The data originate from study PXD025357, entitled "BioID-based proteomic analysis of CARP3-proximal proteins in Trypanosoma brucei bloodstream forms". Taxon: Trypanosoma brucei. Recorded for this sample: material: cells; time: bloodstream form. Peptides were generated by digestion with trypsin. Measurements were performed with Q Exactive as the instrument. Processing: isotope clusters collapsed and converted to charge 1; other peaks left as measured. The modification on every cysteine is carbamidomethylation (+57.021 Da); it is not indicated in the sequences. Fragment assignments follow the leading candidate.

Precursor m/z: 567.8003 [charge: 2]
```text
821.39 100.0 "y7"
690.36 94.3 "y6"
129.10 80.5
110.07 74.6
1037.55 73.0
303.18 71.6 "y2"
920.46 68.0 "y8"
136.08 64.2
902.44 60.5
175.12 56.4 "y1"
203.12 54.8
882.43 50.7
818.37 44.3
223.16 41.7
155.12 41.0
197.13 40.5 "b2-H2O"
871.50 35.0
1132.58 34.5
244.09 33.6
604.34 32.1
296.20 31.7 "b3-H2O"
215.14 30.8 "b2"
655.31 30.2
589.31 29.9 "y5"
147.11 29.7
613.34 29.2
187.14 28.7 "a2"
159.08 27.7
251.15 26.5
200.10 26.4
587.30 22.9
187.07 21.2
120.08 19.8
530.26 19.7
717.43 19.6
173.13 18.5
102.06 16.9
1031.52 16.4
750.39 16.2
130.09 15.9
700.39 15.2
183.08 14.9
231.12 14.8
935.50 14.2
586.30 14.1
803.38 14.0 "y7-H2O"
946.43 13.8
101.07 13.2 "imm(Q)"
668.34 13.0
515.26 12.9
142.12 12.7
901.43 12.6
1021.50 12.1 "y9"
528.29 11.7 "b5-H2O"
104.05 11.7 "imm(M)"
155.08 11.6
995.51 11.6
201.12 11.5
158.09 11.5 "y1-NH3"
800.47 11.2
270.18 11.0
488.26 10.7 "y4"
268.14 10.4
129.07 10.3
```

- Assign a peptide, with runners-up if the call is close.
  LTVMTTNAQR (confidence 99%)

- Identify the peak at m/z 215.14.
  At m/z 215.14: b2, corresponding to the first 2 residues (LT), charge 1+.

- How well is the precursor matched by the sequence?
  By calculation the m/z is 567.8004, which means an error of -0.2 ppm.

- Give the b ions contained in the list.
  b2.